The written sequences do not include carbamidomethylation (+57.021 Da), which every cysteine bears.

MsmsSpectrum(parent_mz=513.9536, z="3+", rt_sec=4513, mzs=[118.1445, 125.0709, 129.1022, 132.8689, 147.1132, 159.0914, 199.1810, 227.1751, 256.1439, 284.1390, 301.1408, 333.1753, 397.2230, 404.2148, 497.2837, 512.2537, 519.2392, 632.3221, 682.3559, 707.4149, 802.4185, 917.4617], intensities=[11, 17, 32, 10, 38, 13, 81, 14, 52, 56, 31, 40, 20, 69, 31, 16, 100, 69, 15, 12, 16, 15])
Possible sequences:
- LLPWLDGLLDAGEK 99%
PTMs: none; Theoretical neutral mass: 1538.8344 Da; Share of listed intensity explained: 83%; Bonds covered: 8 of 13; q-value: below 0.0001; Stretches of unproven order: P3-L5, G7-L8, G12-E13
Matched peaks:
ion	m/z
y1-H2O+	129.1022
y1+	147.1132
immonium W	159.0914
a2+	199.1810
b2+	227.1751
int(PW-CO)	256.1439
int(PW)	284.1390
y3+	333.1753
int(LPW)	397.2230
y4+	404.2148
y5+	519.2392
y6+	632.3221
int(PWLDGL)	682.3559
y8+	802.4185
y9+	917.4617

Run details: Proteolysis: trypsin. For these measurements the instrument was Q Exactive HF and fragmentation was done by HCD.